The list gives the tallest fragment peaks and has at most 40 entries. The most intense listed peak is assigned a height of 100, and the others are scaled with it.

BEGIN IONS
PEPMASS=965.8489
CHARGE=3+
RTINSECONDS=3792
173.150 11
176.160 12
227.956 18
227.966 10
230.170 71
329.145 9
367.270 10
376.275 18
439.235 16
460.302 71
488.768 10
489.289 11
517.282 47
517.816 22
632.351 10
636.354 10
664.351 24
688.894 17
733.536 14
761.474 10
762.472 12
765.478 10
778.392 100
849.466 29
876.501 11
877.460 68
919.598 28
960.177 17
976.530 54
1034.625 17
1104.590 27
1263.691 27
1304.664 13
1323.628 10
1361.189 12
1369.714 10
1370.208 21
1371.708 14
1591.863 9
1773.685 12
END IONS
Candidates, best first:
1) (+229.16)-TGEFNVVQAETNINDDGEK(+229.16)K(+229.16) | 0.99
Modifications: a TMT 6/10/11-plex tag on the N-terminus, a TMT 6/10/11-plex tag on K19 and a TMT 6/10/11-plex tag on K20 | Matched intensity: 78% | Backbone bonds with an ion: 13 of 19 | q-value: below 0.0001 | Observed mass: 2894.525 Da
Interpreted peaks: 230.17 whole tag, 329.15 int. QAE, 367.27 y2++, 376.28 y1, 460.30 y4++, 489.29 a3, 517.28 b3, 517.82 y5++, 632.35 y7++, 636.35 a4, 664.35 b4, 688.89 y8++, 733.54 y2, 778.39 b5, 849.47 a6, 877.46 b6, 919.60 y4, 960.18 p-NH3+++, 976.53 b7, 1034.63 y5, 1104.59 b8, 1263.69 y7, 1304.66 b10, 1591.86 y10

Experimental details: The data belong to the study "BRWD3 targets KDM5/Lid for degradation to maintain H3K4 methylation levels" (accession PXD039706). The sample is from Drosophila melanogaster. The sample: material: embryos; time: 18-24 h after egg laying; extract: anti-HA immunoprecipitation; mixed conditions: BRWD3-HA IP and Oregon-R control IP, 3 replicates each. Enzyme used for proteolysis: trypsin. MS/MS on Orbitrap Fusion, fragmentation by HCD.